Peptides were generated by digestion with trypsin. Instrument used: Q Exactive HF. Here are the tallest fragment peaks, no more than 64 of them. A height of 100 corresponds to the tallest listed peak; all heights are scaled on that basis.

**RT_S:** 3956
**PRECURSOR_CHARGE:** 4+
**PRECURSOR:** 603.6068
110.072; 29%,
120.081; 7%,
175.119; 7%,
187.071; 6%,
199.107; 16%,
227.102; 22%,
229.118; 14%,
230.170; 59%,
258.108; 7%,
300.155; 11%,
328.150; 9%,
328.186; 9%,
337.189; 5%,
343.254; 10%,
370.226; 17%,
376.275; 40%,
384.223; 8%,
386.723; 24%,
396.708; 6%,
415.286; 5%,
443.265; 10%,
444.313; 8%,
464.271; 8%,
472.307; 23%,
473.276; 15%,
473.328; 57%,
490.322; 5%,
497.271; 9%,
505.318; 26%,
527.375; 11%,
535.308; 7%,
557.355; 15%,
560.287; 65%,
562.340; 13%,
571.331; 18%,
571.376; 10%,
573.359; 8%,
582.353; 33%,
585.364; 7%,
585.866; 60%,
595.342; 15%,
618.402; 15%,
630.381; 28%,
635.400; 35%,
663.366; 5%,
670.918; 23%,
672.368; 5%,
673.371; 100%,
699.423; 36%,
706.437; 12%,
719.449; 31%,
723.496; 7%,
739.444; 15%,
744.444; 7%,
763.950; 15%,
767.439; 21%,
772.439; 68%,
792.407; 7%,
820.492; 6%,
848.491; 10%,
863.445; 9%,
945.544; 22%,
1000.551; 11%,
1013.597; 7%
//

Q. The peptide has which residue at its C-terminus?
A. Lysine, K.

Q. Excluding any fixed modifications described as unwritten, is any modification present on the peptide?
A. Affirmative: a TMT 6/10/11-plex tag on the N-terminus, a TMT 6/10/11-plex tag on K14 and a TMT 6/10/11-plex tag on K18.

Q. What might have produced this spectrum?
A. (+229.16)-AGSDLVLDAAVGGK(+229.16)PEPK(+229.16) (prob. 0.99)

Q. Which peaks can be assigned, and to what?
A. [(376.275, "y1"), (473.328, "y2"), (699.423, "y4"), (557.355, "y6++"), (585.866, "y7++"), (635.400, "y8++"), (670.918, "y9++"), (706.437, "y10++"), (763.950, "y11++"), (820.492, "y12++"), (560.287, "b4"), (673.371, "b5"), (772.439, "b6"), (1000.551, "b8"), (848.491, "b14-NH3++"), (744.444, "a6"), (187.071, "int DA"), (199.107, "int PE-CO"), (227.102, "int PE"), (229.118, "int DL"), (258.108, "int DAA"), (300.155, "int LDA"), (328.186, "int DLV"), (415.286, "int GK(+229.16)"), (472.307, "int GGK(+229.16)"), (571.376, "int VGGK(+229.16)"), (230.170, "tag ion")]
Further peaks fit a co-eluting peptide: (+229.16)-SAFQEALNSAGEK(+229.16), 3+, precursor 603.99. Ions: y2 505.318, b3 535.308, y3 562.340, b4 663.366, b5 792.407, b6 863.445